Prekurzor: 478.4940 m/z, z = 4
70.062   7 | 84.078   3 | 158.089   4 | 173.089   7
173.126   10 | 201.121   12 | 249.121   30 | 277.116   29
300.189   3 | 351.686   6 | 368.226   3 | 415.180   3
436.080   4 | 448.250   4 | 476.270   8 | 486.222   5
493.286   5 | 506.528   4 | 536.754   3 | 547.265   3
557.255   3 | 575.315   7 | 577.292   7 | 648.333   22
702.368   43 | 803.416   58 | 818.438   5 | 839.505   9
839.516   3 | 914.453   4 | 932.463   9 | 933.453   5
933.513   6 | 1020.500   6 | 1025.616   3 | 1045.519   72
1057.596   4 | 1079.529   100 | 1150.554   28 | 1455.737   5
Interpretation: KGLGHPDSVSDGIAESVSR (0.90)
Modifications: none
Chemical formula: C79H131N25O30
Calculated monoisotopic mass: 1909.9494 Da
Share of listed intensity explained: 18%
Bonds covered: 8 of 18
Protein's organism: Cuniculiplasma divulgatum
Observed mass: 1909.947 Da
Order taken from the database: K1-H5, P6-V9, S16-R19
Fragment assignments: 448.250 [y4]; 577.292 [y5]; 648.333 [y6]; 818.438 [y8]; 933.453 [y9]; 1020.500 [y10]; 493.286 [b5]; 547.265 [b11 2+]; 1150.554 [b12]; 158.089 [y1-NH3]; 476.270 [b5-NH3]

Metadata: The sample analysed here came from Cuniculiplasma divulgatum. Recorded for this sample: strain: S5 (JCM 30642T); material: cells; medium: modified DSMZ medium 88. The digesting enzyme was trypsin.